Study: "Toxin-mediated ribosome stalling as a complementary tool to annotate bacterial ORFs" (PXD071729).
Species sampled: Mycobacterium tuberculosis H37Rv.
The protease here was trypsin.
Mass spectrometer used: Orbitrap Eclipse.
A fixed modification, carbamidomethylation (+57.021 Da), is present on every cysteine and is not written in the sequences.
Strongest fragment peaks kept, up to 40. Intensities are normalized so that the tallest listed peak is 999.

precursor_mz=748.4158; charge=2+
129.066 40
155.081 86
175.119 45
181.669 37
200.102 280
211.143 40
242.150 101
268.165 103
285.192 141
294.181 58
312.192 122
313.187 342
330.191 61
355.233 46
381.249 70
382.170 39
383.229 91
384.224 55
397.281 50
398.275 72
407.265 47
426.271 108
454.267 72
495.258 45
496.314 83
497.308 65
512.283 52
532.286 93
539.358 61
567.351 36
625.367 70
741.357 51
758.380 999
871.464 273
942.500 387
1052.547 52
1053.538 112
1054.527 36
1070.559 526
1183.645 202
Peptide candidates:
1. GAALIQAIPEATQGR [99%]
Molecular formula: C64H110N20O21; Theoretical neutral mass: 1494.8154 Da; Precursor error: +1.1 ppm; Intensity explained: 76%; Protein: Protein RecA (recA, P9WHJ3); Protein positions: 561-575; Species: Mycobacterium tuberculosis; Observed mass: 1494.817 Da; Residues the ladder does not order: G1-A2, P9-E10, A11-G14
Peak identities: 129.066 is b2, 175.119 is y1, 200.102 is b3, 211.143 is int(IP), 242.150 is int(IQ), 285.192 is a4, 313.187 is b4, 355.233 is int(LIQ), 398.275 is a5, 426.271 is b5, 532.286 is y5, 625.367 is b7, 741.357 is y7-NH3, 758.380 is y7, 871.464 is y8, 942.500 is y9, 1052.547 is y10-H2O, 1053.538 is y10-NH3, 1070.559 is y10, 1183.645 is y11